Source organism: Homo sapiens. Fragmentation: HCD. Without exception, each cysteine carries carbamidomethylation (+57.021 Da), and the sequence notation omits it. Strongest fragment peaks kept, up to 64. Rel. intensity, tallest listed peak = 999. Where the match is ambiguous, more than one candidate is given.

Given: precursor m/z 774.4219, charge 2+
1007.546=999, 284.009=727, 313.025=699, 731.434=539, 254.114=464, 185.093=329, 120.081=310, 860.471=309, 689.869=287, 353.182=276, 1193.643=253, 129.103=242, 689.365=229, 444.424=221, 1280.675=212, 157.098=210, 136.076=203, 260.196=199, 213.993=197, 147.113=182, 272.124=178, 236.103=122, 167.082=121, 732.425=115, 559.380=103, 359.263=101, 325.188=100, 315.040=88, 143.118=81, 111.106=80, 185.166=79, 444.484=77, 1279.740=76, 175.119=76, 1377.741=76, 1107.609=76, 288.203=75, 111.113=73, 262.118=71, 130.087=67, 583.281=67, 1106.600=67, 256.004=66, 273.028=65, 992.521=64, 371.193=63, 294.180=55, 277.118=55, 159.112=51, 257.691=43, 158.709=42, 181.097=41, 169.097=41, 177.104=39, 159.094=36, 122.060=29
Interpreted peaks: y1 (147.113), y2 (260.196), y3 (359.263), y5 (559.380), y7 (731.434), y8 (860.471), y9 (1007.546), y10 (1106.600), y11 (1193.643), y12 (1280.675), y13 (1377.741), y13++ (689.365), y1-H2O (129.103), y1-NH3 (130.087), a2 (143.118), int PSS-H2O (254.114), int PSS (272.124), int PSSV (371.193), immonium F (120.081), y13++ isotope (689.869), y10 isotope (1107.609)
Proposed sequence: VAPSSVFEGDSIVLK
Estimated confidence: near certain, 99%
Modifications: none | Elemental formula: C70H114N16O23 | Bond coverage: 11 of 14 | From protein: Fc receptor-like protein 2 (FCRL2, Q96LA5) | Residues: 23-37 | Precursor neutral mass: 1546.829 Da | Residues whose order the peaks leave open: V1-A2, G9-D10, S11-I12